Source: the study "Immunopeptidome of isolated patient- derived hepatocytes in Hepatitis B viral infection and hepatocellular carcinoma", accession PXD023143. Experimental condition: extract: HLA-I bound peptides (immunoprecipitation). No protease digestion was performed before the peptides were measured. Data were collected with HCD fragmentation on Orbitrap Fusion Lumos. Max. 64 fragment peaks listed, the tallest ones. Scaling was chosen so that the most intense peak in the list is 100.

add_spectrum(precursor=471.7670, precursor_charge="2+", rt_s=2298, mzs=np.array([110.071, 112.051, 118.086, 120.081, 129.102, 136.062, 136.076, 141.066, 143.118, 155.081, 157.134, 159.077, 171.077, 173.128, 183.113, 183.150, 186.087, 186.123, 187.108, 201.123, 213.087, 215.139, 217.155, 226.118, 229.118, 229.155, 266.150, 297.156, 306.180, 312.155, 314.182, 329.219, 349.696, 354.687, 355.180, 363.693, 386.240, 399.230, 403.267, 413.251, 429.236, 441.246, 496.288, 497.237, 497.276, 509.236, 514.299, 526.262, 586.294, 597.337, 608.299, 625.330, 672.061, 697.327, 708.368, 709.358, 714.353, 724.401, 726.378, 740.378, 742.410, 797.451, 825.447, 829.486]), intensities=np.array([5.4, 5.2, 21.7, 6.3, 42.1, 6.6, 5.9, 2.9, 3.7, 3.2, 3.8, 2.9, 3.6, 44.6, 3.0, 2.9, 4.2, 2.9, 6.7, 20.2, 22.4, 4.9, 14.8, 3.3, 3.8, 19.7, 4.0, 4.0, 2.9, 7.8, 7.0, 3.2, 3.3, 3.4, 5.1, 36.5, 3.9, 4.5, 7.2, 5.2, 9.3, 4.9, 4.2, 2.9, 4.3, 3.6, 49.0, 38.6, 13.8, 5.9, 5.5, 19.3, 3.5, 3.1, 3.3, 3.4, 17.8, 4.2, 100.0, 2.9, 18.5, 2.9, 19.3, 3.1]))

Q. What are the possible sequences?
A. TVKGQPDVV - 99%

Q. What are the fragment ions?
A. 118.09 [y1], 173.13 [a2], 183.11 [b2-H2O], 186.09 [int. GQ], 186.12 [int. KG], 201.12 [b2], 213.09 [int. PD], 217.16 [y2], 226.12 [int. QP], 306.18 [b6^2], 312.16 [int. PDV], 314.18 [int. KGQ], 329.22 [b3], 354.69 [b7-H2O^2], 355.18 [b7-NH3^2], 363.69 [b7^2], 386.24 [b4], 413.25 [int. VKGQ], 429.24 [y4], 496.29 [b5-H2O], 497.28 [b5-NH3], 514.30 [b5], 708.37 [b7-H2O], 709.36 [b7-NH3], 724.40 [y7-H2O], 726.38 [b7], 742.41 [y7], 797.45 [a8], 825.45 [b8]

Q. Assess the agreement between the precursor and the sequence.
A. Referenced to the computed m/z of 471.7664, the error is +1.3 ppm.

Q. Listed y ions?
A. y1, y2, y4 and y7.

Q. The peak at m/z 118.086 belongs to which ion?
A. The peak at m/z 118.086 comes from y1, that is, the last residue (V), charge 1+.

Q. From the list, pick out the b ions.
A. b2, b3, b4, b5, b6, b7 and b8.